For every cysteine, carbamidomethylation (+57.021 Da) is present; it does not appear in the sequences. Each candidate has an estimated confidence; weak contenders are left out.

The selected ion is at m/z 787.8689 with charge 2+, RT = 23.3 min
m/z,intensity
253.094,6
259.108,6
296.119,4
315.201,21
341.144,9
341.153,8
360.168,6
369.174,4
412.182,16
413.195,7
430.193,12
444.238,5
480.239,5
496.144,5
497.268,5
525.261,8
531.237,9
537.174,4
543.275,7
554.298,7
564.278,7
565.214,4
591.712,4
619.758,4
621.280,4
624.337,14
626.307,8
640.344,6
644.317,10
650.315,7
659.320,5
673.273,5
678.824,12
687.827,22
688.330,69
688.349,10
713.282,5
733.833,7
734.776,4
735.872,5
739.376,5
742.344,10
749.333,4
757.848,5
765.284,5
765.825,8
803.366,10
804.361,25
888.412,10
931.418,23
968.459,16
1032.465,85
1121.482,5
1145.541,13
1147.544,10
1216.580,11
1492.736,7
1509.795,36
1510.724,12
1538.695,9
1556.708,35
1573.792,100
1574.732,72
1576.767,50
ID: AEGTAITQDPM(ox)EPAK (confidence 0.99)
PTMs: oxidation on M11
Calculated monoisotopic mass: 1573.7294 Da
Source protein: Apolipoprotein D (LOC113042425, A0A6P6JC79)
Residues: 124-138
Measured neutral mass: 1573.723 Da
Annotated peaks:
315.201: y3
341.144: b4-H2O
412.182: b5-H2O
430.193: b5
444.238: y4
525.261: b6-H2O
543.275: b6
564.278: y10-H2O++
626.307: b7-H2O
644.317: b7
650.315: y12-H2O++
659.320: y12++
678.824: y13-H2O++
687.827: y13++
688.330: y6
803.366: y7
931.418: y8
968.459: y9-CH4SO
1032.465: y9
1145.541: y10
1216.580: y11
1574.732: parent

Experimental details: Cleavage enzyme: trypsin. Measurements were performed with timsTOF Pro as the instrument.